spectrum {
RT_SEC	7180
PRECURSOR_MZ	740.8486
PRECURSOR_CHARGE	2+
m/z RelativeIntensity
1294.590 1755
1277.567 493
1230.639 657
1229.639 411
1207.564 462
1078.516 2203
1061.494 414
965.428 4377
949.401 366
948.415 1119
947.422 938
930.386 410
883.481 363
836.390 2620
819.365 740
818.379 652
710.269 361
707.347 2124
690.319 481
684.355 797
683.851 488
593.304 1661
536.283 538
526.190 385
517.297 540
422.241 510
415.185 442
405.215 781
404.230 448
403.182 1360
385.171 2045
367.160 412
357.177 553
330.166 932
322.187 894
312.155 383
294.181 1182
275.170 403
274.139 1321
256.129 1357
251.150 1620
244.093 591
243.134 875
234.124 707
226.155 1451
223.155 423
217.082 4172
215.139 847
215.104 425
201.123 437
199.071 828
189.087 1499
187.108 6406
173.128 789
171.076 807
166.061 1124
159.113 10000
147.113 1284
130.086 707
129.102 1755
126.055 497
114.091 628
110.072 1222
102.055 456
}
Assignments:
147.113 → y1 +K
294.181 → y2 +F
422.241 → y3 +Q
536.283 → y4 +N
593.304 → y5 +G
707.347 → y6 +N
836.390 → y7 +E
965.428 → y8 +E
1078.516 → y9 +I
1207.564 → y10 +E
1294.590 → y11 +S
187.108 → b2 +SV
274.139 → b3 +S
403.182 → b4 +E
129.102 → y1-H2O
130.086 → y1-NH3
404.230 → y3-H2O
405.215 → y3-NH3
690.319 → y6-NH3
818.379 → y7-H2O
819.365 → y7-NH3
947.422 → y8-H2O
948.415 → y8-NH3
1061.494 → y9-NH3
1277.567 → y11-NH3
256.129 → b3-H2O
385.171 → b4-H2O
159.113 → a2
189.087 → internal-SE-CO
199.071 → internal-SE-H2O
215.139 → internal-EI-CO
217.082 → internal-SE
243.134 → internal-EI
244.093 → internal-EN
312.155 → internal-SEI-H2O
330.166 → internal-SEI
102.055 → imm E
Interpretation: SVSEIEENGNQFK
Confidence in the match: 99%
Competing matches: none found
Theoretical neutral mass: 1479.6842 Da; Precursor mass error: -1.0 ppm; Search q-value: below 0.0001; Protein match: Fatty acid binding protein 1-B.1 (fabp1b.1, Q4VBT1); Location: 37-49; Residues whose order the peaks leave open: S1-V2
Probably co-isolated: IHAENGELVLEGAK/2 at m/z 740.40, with b2 251.150, y3 275.170, b3 322.187, y5 517.297, y12 1229.639

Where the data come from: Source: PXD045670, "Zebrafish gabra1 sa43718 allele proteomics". Species: Danio rerio. Sample details: material: whole brain homogenate. Peptides were generated by digestion with trypsin. Acquisition instrument: Q Exactive.